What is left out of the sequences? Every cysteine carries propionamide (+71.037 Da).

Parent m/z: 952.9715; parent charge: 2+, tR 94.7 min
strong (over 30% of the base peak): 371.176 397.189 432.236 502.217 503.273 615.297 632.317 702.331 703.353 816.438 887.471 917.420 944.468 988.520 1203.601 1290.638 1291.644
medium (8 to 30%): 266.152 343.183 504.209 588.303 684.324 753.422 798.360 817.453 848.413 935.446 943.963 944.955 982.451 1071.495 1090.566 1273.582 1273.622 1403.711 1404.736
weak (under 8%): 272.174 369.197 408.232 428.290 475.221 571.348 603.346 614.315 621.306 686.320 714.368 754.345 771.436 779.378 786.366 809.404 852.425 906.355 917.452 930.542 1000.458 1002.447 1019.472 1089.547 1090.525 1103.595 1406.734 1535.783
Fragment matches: a3 at 343.18 | b3 at 371.18 | y3 at 432.24 | b4 at 502.22 | y4 at 503.27 | y5-H2O at 614.32 | b5 at 615.30 | y5 at 632.32 | b6-H2O at 684.32 | y6-NH3 at 686.32 | b6 at 702.33 | y6 at 703.35 | b7-H2O at 798.36 | y7 at 816.44 | y8 at 887.47 | b8 at 917.42 | precursor-H2O(2+) at 943.96 | precursor-NH3(2+) at 944.47 | y9 at 988.52 | b9-H2O at 1000.46 | b10-H2O at 1071.50 | y10 at 1089.55 | y11 at 1203.60 | b12 at 1273.62 | y12 at 1290.64 | y12 M+1 at 1291.64 | y13 at 1403.71
Best match: (+26)-AVCMLSNTTAIAEAWAR
Certainty: 85%
Also possible: something unlisted [15%]
Modifications: an acetaldehyde adduct on the N-terminus
Theoretical neutral mass: 1903.9284 Da
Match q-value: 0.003
Observed mass: 1903.928 Da
Residues whose order the peaks leave open: A1-C3, W15-R17

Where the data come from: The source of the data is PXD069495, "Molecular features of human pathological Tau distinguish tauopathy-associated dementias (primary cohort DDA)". Sample species: Homo sapiens. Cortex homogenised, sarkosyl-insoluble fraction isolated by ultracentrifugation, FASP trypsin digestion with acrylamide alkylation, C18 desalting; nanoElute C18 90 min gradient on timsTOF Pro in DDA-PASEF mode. The sample: material: cerebral cortex; clinical group: chronic traumatic encephalopathy; extract: sarkosyl-insoluble fraction. The protease here was trypsin. Acquired on timsTOF Pro.